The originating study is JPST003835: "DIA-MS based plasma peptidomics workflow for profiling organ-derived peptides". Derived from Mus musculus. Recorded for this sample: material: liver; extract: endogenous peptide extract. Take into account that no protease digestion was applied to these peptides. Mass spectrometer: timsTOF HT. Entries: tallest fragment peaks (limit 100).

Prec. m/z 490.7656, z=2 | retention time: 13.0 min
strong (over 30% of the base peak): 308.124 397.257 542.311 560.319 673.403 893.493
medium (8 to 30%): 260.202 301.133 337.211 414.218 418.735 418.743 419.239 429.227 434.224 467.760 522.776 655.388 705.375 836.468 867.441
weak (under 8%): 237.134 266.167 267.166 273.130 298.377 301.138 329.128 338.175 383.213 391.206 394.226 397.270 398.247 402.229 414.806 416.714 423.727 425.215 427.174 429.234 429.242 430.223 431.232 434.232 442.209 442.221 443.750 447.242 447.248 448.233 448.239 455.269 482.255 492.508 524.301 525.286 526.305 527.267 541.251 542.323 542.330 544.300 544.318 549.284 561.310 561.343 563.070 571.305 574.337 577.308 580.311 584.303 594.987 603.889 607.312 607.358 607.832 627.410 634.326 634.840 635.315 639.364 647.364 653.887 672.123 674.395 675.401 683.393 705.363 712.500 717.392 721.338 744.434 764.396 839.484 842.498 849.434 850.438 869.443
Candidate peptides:
1) SGYIYHKL (0.99)
Calculated mass: 979.5127 Da
Mass error: +4.0 ppm
Backbone bonds with an ion: 7 of 7
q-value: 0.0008
Protein: Regulator of nonsense transcripts 1 (Upf1, Q9EPU0)
Position in protein: 444-451
Species: Mus musculus
Residues the ladder does not order: none
What each peak is:
* 260.202 = y2
* 301.133 = internal YH
* 308.124 = b3
* 337.211 = y5^2
* 397.257 = y3
* 418.735 = y6^2
* 425.215 = b7^2
* 429.227 = internal YHK
* 447.248 = y7^2
* 482.255 = parent-17^2
* 542.311 = y4-18
* 560.319 = y4
* 673.403 = y5
* 721.338 = b6
* 836.468 = y6
* 849.434 = b7
* 893.493 = y7